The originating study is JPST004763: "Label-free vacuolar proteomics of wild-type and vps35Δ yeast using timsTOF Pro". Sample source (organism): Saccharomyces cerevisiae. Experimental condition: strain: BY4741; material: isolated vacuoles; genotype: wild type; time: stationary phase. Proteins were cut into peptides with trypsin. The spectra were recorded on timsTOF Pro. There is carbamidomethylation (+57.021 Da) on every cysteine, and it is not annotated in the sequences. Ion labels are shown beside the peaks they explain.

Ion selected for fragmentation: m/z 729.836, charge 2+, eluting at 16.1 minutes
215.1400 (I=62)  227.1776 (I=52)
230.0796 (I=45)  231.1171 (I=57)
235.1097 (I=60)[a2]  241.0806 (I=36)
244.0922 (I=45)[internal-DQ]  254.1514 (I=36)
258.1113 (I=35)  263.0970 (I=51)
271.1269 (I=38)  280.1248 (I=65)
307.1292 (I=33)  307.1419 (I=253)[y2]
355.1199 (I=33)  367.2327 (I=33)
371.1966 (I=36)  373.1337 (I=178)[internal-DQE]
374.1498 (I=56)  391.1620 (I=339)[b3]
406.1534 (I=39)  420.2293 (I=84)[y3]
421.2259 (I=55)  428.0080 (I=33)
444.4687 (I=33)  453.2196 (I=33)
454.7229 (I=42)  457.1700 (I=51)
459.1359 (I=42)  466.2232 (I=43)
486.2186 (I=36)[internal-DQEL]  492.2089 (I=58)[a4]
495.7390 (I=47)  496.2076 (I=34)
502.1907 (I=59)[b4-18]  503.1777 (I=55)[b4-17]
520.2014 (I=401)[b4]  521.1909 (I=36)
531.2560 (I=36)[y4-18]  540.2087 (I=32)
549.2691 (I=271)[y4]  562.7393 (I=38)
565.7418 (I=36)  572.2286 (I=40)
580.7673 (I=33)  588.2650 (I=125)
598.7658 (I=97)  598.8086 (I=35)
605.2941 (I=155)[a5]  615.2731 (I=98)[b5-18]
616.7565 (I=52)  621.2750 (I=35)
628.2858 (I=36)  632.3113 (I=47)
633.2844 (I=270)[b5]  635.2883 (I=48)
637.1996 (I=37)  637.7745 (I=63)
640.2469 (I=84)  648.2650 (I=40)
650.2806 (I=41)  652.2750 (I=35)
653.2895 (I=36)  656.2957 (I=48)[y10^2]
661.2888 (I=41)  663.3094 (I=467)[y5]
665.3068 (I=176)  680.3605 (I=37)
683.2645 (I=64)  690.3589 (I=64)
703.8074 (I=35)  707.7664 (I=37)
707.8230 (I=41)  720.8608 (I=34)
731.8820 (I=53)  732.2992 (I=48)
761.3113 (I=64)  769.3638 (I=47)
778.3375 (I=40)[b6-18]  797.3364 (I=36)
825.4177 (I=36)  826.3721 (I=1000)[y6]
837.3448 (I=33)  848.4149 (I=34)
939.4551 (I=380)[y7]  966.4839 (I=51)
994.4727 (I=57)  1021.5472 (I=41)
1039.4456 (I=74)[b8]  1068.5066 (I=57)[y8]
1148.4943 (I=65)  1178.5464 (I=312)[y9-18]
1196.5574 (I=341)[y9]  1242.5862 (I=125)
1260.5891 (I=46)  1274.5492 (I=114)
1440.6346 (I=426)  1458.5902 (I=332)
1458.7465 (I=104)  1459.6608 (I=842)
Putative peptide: FDQELYNELCK, probable
Calculated mass: 1457.6497 Da
Backbone bonds with an ion: 9 of 10
Protein: 26S proteasome regulatory subunit RPN7 (RPN7, Q06103)
Protein positions: 94-104
Protein's organism: Saccharomyces cerevisiae
Observed mass: 1457.657 Da